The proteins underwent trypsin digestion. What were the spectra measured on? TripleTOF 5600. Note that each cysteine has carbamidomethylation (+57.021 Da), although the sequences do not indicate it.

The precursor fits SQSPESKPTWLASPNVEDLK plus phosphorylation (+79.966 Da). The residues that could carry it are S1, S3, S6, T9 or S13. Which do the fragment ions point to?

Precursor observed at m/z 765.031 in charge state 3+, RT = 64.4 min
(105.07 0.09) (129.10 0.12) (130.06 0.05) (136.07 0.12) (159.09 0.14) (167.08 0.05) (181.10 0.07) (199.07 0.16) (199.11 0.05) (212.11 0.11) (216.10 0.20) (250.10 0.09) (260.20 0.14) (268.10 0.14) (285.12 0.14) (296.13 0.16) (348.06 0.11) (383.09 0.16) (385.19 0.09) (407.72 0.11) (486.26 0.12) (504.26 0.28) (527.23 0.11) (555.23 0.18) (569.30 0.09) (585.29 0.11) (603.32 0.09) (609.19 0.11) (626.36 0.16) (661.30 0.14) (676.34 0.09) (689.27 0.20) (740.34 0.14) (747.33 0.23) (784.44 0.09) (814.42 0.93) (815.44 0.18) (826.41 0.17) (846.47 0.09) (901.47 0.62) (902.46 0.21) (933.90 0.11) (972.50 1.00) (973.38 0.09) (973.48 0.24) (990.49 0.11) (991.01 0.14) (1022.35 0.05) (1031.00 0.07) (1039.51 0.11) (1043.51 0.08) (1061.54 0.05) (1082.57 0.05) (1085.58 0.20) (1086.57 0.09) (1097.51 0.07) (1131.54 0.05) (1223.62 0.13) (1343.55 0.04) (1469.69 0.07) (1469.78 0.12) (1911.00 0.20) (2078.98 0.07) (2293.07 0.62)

So it is S3: SQS[+79.9663]PESKPTWLASPNVEDLK. Supporting ion data: b2 at 216.10 and y18^2 at 1039.51. Fit: S3, not S1. Ion evidence (b3 at 383.09, b5 at 609.19 and y17 at 1911.00) fits S3, not S6. ion(s): b3 at 383.09, y13 at 1469.78 and y17 at 1911.00 | fits: S3 | does not fit: T9.

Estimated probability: 0.98
Peaks accounted for:
- y2, 260.20
- y4, 504.26
- y7, 814.42
- y7^2, 407.72
- y8, 901.47
- y9, 972.50
- y10, 1085.58
- y13, 1469.78
- y17, 1911.00
- y18^2, 1039.51
- b2, 216.10
- b3, 383.09
- b5, 609.19
- b11^2, 661.30
- b13^2, 740.34
- y4-H2O, 486.26
- y18-H3PO4^2, 990.49
- b2-NH3, 199.07
- b3-H3PO4, 285.12
- b11-H3PO4, 1223.62
- p, 2293.07
- internal-PT-H2O, 181.10
- internal-PT, 199.11
- Imm-W, 159.09